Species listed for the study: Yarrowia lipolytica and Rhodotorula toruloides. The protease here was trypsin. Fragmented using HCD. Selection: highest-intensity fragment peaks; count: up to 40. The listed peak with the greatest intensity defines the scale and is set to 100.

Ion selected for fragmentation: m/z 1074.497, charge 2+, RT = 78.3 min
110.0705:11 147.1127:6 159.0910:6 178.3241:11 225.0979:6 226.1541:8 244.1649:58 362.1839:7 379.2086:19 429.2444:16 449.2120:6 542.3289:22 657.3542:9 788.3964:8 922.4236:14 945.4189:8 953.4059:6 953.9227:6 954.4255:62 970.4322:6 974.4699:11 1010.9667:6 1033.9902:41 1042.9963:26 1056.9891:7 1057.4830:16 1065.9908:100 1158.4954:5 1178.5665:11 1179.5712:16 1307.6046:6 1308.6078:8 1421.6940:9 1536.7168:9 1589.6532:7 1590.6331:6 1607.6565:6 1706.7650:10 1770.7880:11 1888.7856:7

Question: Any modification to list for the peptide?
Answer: Yes, this peptide has oxidation on M5.

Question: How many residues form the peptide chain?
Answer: 18 residues.

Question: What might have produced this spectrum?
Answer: QLHSM(ox)DLEGFWMDIGQPK 0.99

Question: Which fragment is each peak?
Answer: 110.0705 immonium H, 147.1127 y1, 159.0910 immonium W, 225.0979 internal HS, 226.1541 y2-H2O, 244.1649 y2, 362.1839 b3-NH3, 379.2086 b3, 429.2444 y4, 449.2120 b4-NH3, 542.3289 y5, 657.3542 y6, 788.3964 y7, 945.4189 y16-NH3^2, 953.4059 b8-NH3, 953.9227 y16^2, 970.4322 b8, 974.4699 y8, 1065.9908 precursor-NH3^2, 1178.5665 y10, 1179.5712 y10+i, 1307.6046 y11, 1308.6078 y11+i